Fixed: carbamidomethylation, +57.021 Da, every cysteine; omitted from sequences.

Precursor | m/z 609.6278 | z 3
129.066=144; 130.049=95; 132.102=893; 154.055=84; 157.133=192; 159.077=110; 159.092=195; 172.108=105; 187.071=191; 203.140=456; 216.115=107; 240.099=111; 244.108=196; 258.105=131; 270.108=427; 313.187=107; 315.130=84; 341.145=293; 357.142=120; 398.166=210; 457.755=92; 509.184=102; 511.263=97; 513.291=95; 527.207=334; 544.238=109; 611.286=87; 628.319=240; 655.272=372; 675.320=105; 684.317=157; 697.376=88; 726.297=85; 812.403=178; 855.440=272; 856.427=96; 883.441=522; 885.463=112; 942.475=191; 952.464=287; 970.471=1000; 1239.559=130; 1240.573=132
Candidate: GWLRDPSASPGDAGEQAI
ID confidence: very strong, 99%
Lower-ranked matches: none
Mods: none | Formula: C78H119N23O28 | Calculated monoisotopic mass: 1825.8595 Da | Mass error: +1.1 ppm | Intensity explained: 77% | Bonds covered: 9 of 17 | From protein: Vinculin (VCL, P18206) | Protein positions: 282-299 | Termini: one end was not made by the enzyme
Annotation: 129.07 is internal AG | 132.10 is y1+ | 159.08 is internal SA | 159.09 is immonium W | 187.07 is internal DA | 203.14 is y2+ | 216.12 is a2+ | 244.11 is b2+ | 270.11 is internal PGD | 313.19 is y3-H2O+ | 315.13 is internal GEQ | 341.15 is internal PGDA | 357.14 is internal SPGD | 398.17 is internal PGDAG | 513.29 is b4+ | 527.21 is internal PGDAGE | 611.29 is b5-NH3+ | 628.32 is b5+ | 675.32 is b14-H2O++ | 684.32 is b14++ | 812.40 is b7+ | 855.44 is a8+ | 883.44 is b8+ | 942.48 is a9+ | 952.46 is b9-H2O+ | 970.47 is b9+

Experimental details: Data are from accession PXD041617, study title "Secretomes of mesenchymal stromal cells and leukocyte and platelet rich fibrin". The sample under study is from Homo sapiens. The sample: material: L-PRF conditioned medium; extract: conditioned medium, 3 kDa ultrafiltration. Proteolysis: trypsin. MS/MS on LTQ Orbitrap Elite, fragmentation by HCD.